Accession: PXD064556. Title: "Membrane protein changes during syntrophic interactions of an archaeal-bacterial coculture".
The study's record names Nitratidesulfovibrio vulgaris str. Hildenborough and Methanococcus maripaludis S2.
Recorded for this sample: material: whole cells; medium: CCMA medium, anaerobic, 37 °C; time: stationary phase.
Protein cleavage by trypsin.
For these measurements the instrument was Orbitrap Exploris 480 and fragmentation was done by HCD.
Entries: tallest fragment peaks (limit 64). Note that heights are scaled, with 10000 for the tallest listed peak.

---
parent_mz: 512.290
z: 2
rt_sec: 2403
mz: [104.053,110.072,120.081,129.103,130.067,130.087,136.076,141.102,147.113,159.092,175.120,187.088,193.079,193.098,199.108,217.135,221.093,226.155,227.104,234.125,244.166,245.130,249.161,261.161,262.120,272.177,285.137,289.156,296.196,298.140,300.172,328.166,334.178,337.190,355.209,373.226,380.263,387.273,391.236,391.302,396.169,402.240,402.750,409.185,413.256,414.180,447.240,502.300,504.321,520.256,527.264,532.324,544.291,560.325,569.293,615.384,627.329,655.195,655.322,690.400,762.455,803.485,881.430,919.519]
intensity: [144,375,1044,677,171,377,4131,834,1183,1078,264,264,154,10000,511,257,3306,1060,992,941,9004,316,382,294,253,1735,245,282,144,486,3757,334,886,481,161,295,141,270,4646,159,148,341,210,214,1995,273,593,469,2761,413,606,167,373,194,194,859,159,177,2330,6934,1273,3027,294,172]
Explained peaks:
- 193.10: a2+
- 244.17: y2+
- 690.40: y5+
- 391.24: y3+
- 136.08: imm. Y
- 300.17: IW internal
- 221.09: b2+
- 803.49: y6+
- 504.32: y4+
- 413.26: IWL internal
- 272.18: IW-CO internal
- 147.11: y1+
- 159.09: imm. W
- 226.16: y2-H2O+
- 120.08: imm. F
- 334.18: b3+
- 129.10: y1-H2O+
- 447.24: WLF internal
- 337.19: y5-NH3++
- 520.26: b4+
- 130.09: y1-NH3+
- 544.29: WLFP internal
- 245.13: FP internal
- 373.23: y3-H2O+
- 261.16: LF internal
- 217.14: FP-CO internal
- 560.33: IWLF internal
Best match: GYIWLFPK
Estimated confidence: 99%
Elemental formula: C54H74N10O10; Theoretical neutral mass: 1022.5589 Da; Bonds covered: 6 of 7; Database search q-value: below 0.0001; Protein match: Digeranylgeranylglycerophospholipid reductase (MMP0388, Q6M083); Position in protein: 205-212; Species: Methanococcus maripaludis; Order not shown by the fragments: G1-Y2